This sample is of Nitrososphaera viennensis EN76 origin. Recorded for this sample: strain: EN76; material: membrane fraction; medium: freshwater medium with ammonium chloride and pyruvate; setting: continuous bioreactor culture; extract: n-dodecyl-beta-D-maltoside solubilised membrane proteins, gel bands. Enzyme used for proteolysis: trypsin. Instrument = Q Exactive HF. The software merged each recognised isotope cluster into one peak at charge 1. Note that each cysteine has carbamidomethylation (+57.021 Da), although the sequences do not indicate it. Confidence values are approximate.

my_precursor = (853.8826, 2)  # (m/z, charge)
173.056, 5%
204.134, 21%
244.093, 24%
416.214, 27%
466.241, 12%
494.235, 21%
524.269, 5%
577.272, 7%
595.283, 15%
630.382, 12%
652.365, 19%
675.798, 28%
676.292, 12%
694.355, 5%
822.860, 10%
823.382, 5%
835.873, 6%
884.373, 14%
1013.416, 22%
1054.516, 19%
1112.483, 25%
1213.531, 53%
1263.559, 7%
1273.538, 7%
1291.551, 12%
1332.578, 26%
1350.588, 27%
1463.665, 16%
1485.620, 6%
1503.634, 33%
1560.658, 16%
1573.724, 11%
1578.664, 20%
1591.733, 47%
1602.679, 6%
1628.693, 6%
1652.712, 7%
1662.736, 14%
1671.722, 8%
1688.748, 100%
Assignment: unknown
Neutral mass: 1705.751 Da